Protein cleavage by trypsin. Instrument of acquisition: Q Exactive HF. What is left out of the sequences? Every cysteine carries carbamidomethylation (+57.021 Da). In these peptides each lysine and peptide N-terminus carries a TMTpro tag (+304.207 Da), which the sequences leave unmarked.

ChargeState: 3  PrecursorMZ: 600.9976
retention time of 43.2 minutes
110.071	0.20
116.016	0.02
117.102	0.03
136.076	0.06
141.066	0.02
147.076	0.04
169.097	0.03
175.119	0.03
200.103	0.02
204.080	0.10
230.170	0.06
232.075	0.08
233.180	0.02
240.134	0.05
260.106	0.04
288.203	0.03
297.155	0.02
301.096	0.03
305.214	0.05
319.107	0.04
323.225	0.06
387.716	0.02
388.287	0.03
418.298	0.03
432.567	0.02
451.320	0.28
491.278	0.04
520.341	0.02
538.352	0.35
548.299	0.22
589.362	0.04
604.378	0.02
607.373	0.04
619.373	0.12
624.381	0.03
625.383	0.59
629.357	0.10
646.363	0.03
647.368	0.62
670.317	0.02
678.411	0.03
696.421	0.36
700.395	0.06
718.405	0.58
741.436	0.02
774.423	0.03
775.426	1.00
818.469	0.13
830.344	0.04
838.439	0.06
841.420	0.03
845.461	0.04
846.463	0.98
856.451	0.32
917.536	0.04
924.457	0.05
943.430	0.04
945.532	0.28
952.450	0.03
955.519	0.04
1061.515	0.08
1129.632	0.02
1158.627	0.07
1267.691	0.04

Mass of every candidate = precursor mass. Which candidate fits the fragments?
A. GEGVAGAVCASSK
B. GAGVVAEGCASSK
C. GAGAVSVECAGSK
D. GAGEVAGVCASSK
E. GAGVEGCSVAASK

GEGVAGAVCASSK, option A.

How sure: 0.99
Labelled peaks: 200.103: int AGA | 204.080: int CA-CO | 232.075: int CA | 260.106: int VC | 301.096: int CAS-H2O | 305.214: tag ion | 319.107: int CAS | 451.320: y1 | 491.278: b2 | 520.341: y2-H2O | 538.352: y2 | 548.299: b3 | 607.373: y3-H2O | 619.373: a4 | 625.383: y3 | 629.357: b4-H2O | 647.368: b4 | 678.411: y4-H2O | 696.421: y4 | 700.395: b5-H2O | 718.405: b5 | 775.426: b6 | 818.469: a7 | 838.439: y5-H2O | 846.463: b7 | 856.451: y5 | 917.536: a8 | 945.532: b8 | 955.519: y6